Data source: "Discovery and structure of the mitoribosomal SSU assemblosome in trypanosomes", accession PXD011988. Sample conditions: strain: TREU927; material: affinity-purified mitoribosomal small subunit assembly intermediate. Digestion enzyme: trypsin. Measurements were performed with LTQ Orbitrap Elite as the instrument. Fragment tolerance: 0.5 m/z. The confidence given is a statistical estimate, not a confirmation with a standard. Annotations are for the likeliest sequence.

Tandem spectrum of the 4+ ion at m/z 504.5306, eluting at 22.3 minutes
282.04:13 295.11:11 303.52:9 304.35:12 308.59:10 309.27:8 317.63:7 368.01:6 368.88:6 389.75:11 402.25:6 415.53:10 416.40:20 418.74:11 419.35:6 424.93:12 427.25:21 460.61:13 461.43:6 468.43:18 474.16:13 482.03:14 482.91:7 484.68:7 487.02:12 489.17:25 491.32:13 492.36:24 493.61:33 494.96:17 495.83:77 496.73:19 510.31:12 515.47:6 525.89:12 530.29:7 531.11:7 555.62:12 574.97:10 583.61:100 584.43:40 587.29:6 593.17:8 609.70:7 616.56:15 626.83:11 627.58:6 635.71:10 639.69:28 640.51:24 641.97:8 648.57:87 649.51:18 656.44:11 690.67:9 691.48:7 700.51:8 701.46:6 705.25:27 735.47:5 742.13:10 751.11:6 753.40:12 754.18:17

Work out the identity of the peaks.
y10 2+ 583.61, y11 2+ 648.57, y3 416.40, y5 616.56, y13 2+ 753.40, b5 510.31, b6 2+ 304.35, y9 2+ or y15 3+ 555.62, b13 2+ 700.51, y4 515.47, b14 2+ 751.11

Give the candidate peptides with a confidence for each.
HTLGTPLEGHNLETVIRK 0.99

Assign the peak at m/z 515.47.
m/z 515.47, ion y4, the last 4 residues (VIRK), charge 1+.

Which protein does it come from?
Superoxide dismutase, putative (Tb06.4F7.290, Q586A1), residues 95 to 112.

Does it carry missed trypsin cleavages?
1, after R17.

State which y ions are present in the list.
y3, y4, y5, y10, y11 and y13.